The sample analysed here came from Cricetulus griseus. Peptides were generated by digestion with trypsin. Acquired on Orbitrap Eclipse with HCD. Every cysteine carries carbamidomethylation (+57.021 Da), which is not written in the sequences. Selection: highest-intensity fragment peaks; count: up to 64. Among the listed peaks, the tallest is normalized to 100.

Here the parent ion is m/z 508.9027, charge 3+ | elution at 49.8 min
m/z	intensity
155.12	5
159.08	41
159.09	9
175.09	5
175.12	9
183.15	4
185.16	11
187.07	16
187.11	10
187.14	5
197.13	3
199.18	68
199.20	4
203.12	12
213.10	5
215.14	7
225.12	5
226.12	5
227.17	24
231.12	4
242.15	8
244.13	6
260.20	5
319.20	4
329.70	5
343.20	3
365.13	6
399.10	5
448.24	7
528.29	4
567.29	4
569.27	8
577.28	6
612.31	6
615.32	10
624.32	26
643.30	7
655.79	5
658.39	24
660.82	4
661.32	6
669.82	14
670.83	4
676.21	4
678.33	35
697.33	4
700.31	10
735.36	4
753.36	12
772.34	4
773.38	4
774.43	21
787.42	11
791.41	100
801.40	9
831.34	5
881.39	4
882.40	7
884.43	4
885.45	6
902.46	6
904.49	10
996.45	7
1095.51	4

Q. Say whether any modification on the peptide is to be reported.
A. No.

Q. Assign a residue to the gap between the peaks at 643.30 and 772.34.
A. The gap amounts to 129.04; the matching residue is glutamate (E) at residue mass 129.04.

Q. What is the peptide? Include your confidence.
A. DADKVNEEGCFIK, 99%

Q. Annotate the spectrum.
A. a2 = 159.08, b2 = 187.07, y2 = 260.20, internal-DKV = 343.20, internal-GCF = 365.13, y4 = 567.29, y10^2+ = 612.31, y5 = 624.32, b6 = 643.30, y11-H2O^2+ = 660.82, y11-H2O^2+ isotope = 661.32, y11^2+ = 669.82, y6 = 753.36, b7 = 772.34, y7 = 882.40, y8 = 996.45, y9 = 1095.51
Likely co-fragmented peptide: LIITEETAK (2+, m/z 509.29): b2 = 227.17, y3 = 319.20, y4 = 448.24, y5 = 577.28, y6 = 678.33, y7 = 791.41, y8 = 904.49